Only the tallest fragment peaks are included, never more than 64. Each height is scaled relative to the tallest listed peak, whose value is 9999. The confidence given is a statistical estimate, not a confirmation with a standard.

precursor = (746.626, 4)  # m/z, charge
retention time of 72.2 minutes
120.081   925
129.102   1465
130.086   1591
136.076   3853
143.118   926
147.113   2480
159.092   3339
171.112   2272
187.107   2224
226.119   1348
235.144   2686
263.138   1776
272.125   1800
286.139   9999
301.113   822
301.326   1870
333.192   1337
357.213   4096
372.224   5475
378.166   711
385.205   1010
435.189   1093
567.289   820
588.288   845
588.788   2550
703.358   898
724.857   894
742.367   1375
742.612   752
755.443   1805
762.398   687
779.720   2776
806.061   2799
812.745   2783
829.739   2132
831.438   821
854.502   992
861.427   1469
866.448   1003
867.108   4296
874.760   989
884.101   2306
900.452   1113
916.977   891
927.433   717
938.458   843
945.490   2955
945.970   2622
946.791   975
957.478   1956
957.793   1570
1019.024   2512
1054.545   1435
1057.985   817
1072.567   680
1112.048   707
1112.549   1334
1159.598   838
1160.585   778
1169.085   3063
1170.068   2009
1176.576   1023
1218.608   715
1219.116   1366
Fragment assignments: b3 at 286.139 | y3 at 372.224 | y24(3+) at 867.108 | a4 at 357.213 | Y immonium at 136.076 | y22(2+) at 1169.085 | y18(2+) at 945.490 | y23(3+) at 812.745 | y22(3+) at 779.720 | internal-VY-28 at 235.144 | y19(2+) at 1019.024 | y1 at 147.113 | b2 at 171.112 | y27(3+) at 957.478 | y7 at 755.443 | internal-GDV at 272.125 | internal-VY at 263.138 | y1-17 at 130.086 | y1-18 at 129.102 | y20(2+) at 1054.545 | precursor-17(4+) at 742.367 | y23(2+) 13C at 1219.116 | internal-PQ at 226.119 | y21(2+) 13C at 1112.549 | internal-GDVY at 435.189 | b4 at 385.205 | y16(2+) at 866.448 | y8 at 854.502 | a2 at 143.118 | F immonium at 120.081 | y20(3+) at 703.358 | y17(2+) at 916.977 | y26(3+) at 938.458 | y11 at 1159.598 | internal-NDA at 301.113 | y22-17(2+) at 1160.585 | precursor-17(4+) 13C at 742.612 | y23(2+) at 1218.608 | internal-DVY at 378.166 | y21(2+) at 1112.048 | y14(2+) at 762.398 | y10 at 1072.567
Top candidate: LGDVYVNDAFGTAHRAHSSMVGVNLPQK, probability 99%
Modified residues: none | Molecular formula: C130H203N39O40S | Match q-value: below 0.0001 | From protein: Phosphoglycerate kinase 1 (Pgk1, P09411) | Protein positions: 157-184 | Neutral mass: 2982.475 Da | Stretches of unproven order: A13-H14, R15-H17, S19-M20, G22-L25, P26-Q27

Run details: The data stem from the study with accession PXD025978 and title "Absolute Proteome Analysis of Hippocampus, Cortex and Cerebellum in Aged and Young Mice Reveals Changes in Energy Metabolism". Sampled organism(s): Mus musculus. Experimental condition: strain: C57BL/10J; extract: SDS lysate, MED FASP LysC and trypsin digest. The digest was prepared with trypsin. Peptides were fragmented with HCD and the spectra were recorded on Q Exactive HF.